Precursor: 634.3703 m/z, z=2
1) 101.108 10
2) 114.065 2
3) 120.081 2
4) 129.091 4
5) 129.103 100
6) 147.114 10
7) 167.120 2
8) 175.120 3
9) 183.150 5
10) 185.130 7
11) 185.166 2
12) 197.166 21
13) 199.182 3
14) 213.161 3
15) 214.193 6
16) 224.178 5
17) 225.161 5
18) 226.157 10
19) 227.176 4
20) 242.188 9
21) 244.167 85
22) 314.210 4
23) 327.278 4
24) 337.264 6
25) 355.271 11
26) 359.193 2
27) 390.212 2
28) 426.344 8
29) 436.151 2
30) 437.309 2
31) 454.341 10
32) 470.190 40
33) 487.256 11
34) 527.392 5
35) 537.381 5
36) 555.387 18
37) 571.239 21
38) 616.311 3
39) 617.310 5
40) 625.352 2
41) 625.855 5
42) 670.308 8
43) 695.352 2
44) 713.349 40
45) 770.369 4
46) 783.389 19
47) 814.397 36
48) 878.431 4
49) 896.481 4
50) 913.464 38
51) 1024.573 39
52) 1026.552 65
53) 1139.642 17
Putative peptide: KIIVTPEAGDPK [secure]
Elemental formula: C57H98N14O18
Monoisotopic mass: 1266.7184 Da
Cleavages seen: 9 of 11
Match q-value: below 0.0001
Protein match: DNA-directed RNA polymerase subunit beta' (rpoC, A0A4P6HIE3)
Position in protein: 1164-1175
Measured neutral mass: 1266.726 Da
Order not shown by the fragments: P6-E7, A8-G9
Marked peaks: 147.114 [y1], 244.167 [y2], 359.193 [y3], 487.256 [y5], 713.349 [y7], 814.397 [y8], 913.464 [y9], 1026.552 [y10], 1139.642 [y11], 242.188 [b2], 355.271 [b3], 454.341 [b4], 555.387 [b5], 1024.573 [b10], 129.103 [y1-H2O], 226.157 [y2-H2O], 224.178 [b2-H2O], 225.161 [b2-NH3], 337.264 [b3-H2O], 437.309 [b4-NH3], 537.381 [b5-H2O], 101.108 [a1], 214.193 [a2], 327.278 [a3], 426.344 [a4], 527.392 [a5], 625.855 [precursor-NH3++], 185.166 [internal IV-CO], 199.182 [internal II-CO], 213.161 [internal IV], 227.176 [internal II], 314.210 [internal IVT], 470.190 [internal PEAGD]

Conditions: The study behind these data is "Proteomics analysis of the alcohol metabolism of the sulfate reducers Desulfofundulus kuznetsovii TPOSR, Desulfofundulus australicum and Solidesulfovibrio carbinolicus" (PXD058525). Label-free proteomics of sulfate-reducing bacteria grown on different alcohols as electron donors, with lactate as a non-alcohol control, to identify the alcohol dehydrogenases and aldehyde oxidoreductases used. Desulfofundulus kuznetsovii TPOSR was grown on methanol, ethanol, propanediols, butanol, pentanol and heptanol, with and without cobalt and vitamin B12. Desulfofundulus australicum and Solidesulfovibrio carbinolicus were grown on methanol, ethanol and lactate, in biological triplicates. Sample details: material: cells; genotype: wild type; treatment: electron donor: ethanol; dose: 20 mM; medium: sulfate basal medium with cobalt and vitamin B12; time: mid-exponential phase. The digest was prepared with trypsin. The instrument in this experiment was Orbitrap Exploris 480; ions were fragmented by HCD.